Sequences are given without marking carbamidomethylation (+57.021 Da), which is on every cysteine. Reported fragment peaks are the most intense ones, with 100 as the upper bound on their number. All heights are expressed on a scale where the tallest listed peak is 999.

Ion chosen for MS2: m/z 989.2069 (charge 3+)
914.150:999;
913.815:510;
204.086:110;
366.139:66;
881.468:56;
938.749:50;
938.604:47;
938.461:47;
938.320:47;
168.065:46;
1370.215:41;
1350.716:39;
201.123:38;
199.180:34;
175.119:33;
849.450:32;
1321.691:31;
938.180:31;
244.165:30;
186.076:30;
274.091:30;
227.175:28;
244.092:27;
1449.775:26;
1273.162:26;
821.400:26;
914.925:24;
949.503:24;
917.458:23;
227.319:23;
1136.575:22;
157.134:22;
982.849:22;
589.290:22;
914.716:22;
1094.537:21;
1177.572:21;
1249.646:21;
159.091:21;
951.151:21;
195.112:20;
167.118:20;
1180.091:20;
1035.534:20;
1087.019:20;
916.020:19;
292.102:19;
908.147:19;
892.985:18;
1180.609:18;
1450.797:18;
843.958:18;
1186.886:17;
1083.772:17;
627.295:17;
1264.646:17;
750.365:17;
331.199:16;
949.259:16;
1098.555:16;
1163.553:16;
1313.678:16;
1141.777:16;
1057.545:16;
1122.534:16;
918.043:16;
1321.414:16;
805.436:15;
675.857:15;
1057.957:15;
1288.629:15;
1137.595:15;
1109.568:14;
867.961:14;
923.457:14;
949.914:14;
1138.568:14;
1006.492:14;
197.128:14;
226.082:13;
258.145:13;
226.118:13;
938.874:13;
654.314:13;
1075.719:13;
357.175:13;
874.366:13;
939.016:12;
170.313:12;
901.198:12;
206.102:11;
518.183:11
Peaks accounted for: 244.165 [y2], 331.199 [y3], 1035.534 [y9], 1136.575 [y10], 1249.646 [y11], 1350.716 [y12], 675.857 [y12²⁺], 1449.775 [y13], 1273.162 [y23²⁺], 1321.691 [y24²⁺], 1370.215 [y25²⁺], 913.815 [y25³⁺], 227.175 [b2], 1264.646 [y23-NH3²⁺], 199.180 [a2], 914.150 [y25³⁺ isotope]
Sequence: LLPPPSEELALNELVTLTCLARGFSPK
How sure: highly likely, 90%
Next best: none found
Mods: only the fixed ones
Molecular formula: C134H221N33O40S
Monoisotopic mass: 2964.5994 Da
Matched intensity: 52%
Observed mass: 2964.599 Da
Residues the ladder does not order: P5-L14, C19-F24, P26-K27

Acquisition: Sample details: material: plasma. The protease here was trypsin. For these spectra the fragmentation method was HCD.